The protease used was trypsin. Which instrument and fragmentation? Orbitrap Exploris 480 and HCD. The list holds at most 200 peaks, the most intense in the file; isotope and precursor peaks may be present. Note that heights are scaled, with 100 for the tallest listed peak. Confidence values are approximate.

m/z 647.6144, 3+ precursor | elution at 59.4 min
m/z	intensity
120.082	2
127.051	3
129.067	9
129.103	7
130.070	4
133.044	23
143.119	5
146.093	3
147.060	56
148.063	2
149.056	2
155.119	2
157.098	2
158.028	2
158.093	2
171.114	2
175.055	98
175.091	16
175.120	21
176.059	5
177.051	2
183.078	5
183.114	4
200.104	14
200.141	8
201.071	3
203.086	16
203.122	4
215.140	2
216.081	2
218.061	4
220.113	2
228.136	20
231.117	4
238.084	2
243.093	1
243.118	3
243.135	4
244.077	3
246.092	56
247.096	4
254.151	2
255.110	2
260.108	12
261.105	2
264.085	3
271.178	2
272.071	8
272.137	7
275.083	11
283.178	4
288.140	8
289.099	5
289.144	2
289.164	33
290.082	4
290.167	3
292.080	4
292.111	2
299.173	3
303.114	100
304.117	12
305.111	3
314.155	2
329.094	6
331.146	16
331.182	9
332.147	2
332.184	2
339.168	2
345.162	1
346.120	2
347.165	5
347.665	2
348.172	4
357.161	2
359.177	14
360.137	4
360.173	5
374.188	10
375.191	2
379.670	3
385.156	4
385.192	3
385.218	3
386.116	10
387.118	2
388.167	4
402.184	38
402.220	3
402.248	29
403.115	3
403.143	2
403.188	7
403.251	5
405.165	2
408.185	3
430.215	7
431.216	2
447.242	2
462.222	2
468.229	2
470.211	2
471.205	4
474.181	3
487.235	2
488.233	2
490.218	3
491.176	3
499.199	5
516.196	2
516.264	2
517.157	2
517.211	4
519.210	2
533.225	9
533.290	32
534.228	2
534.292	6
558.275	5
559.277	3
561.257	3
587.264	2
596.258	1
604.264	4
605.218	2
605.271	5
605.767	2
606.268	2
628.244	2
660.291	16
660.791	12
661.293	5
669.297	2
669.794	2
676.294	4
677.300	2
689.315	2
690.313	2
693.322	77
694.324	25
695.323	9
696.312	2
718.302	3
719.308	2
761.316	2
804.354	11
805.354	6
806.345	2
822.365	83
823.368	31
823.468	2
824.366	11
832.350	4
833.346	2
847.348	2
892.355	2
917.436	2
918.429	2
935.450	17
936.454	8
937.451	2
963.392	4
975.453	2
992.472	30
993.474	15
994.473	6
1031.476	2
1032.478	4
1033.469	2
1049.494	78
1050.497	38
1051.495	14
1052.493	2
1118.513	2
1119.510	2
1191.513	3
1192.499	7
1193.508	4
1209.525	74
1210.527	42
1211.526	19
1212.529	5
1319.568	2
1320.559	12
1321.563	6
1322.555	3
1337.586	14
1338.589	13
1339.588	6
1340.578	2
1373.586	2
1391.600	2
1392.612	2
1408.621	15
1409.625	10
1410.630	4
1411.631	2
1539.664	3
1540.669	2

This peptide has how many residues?
Number of residues: 17.

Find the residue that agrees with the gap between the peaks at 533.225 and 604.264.
The gap is 71.039, which matches alanine (A), residue mass 71.037.

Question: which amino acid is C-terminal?
Arginine, written R.

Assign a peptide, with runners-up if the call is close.
[Carbamyl]-MAGVMAQC[Carbamidomethyl]GGLEC[Carbamidomethyl]MLNR (fairly confident, 90%)

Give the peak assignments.
129.067 AG internal; 129.103 GV-CO internal; 133.044 imm. C(cam); 143.119 GL-CO internal; 147.060 a1; 148.063 a1 isotope; 157.098 GV internal; 158.093 y1-NH3; 171.114 GL internal; 175.055 b1; 175.091 MA-CO internal; 175.120 y1; 176.059 b1 isotope; 200.104 AQ internal; 200.141 LN-CO internal; 203.086 MA internal; 203.122 VM-CO internal; 215.140 LE-CO internal; 218.061 C[Carbamidomethyl]G internal; 228.136 LN internal; 231.117 VM internal; 243.135 LE internal; 246.092 b2; 247.096 b2 isotope; 261.105 QC[Carbamidomethyl]-CO internal; 264.085 C[Carbamidomethyl]M-CO internal; 272.071 EC[Carbamidomethyl]-H2O internal; 272.137 y2-NH3; 275.083 C[Carbamidomethyl]GG internal; 288.140 GVM internal; 289.099 QC[Carbamidomethyl] internal; 289.144 GVM internal isotope; 289.164 y2; 290.082 EC[Carbamidomethyl] internal; 290.167 y2 isotope; 292.080 C[Carbamidomethyl]M internal; 303.114 b3; 304.117 b3 isotope; 331.146 MAQ internal; 332.147 MAQ internal isotope; 346.120 QC[Carbamidomethyl]G internal; 347.165 y5++; 347.665 y5++ isotope; 359.177 MLN internal; 360.137 AQC[Carbamidomethyl] internal; 374.188 a4; 375.191 a4 isotope; 385.218 y3-NH3; 388.167 C[Carbamidomethyl]GGL internal; 402.184 b4; 402.248 y3; 403.143 QC[Carbamidomethyl]GG internal; 405.165 C[Carbamidomethyl]ML internal; 430.215 VMAQ internal; 431.216 VMAQ internal isotope; 468.229 y7++; 491.176 MAQC[Carbamidomethyl] internal; 516.264 y4-NH3; 519.210 C[Carbamidomethyl]MLN internal; 533.225 b5; 533.290 y4; 534.228 b5 isotope; 534.292 y4 isotope; 596.258 y10-H2O++; 604.264 b6; 605.271 y10++; 605.767 y10++ isotope; 606.268 y10++ 2nd isotope; 660.291 y11-H2O++; 660.791 y11-H2O++ isotope; 661.293 y11-H2O++ 2nd isotope; 669.297 y11++; 669.794 y11++ isotope; 676.294 y5-NH3; 677.300 y5-NH3 isotope; 693.322 y5; 694.324 y5 isotope; 695.323 y5 2nd isotope; 804.354 y6-H2O; 805.354 y6-H2O isotope; 822.365 y6; 823.368 y6 isotope; 824.366 y6 2nd isotope; 892.355 b8; 917.436 y7-H2O; 935.450 y7; 936.454 y7 isotope; 937.451 y7 2nd isotope; 975.453 y8-NH3; 992.472 y8; 993.474 y8 isotope; 994.473 y8 2nd isotope; 1031.476 y9-H2O; 1049.494 y9; 1050.497 y9 isotope; 1051.495 y9 2nd isotope; 1052.493 y9 3rd isotope; 1191.513 y10-H2O; 1192.499 y10-NH3; 1193.508 y10-NH3 isotope; 1209.525 y10; 1210.527 y10 isotope; 1211.526 y10 2nd isotope; 1212.529 y10 3rd isotope; 1319.568 y11-H2O; 1320.559 y11-NH3; 1321.563 y11-NH3 isotope; 1337.586 y11; 1338.589 y11 isotope; 1339.588 y11 2nd isotope; 1391.600 y12-NH3; 1392.612 y12-NH3 isotope; 1408.621 y12; 1409.625 y12 isotope; 1410.630 y12 2nd isotope; 1411.631 y12 3rd isotope; 1539.664 y13; 1540.669 y13 isotope

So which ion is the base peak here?
You are looking at b3 at m/z 303.114, which corresponds to the first 3 residues (MAG), charge 1+.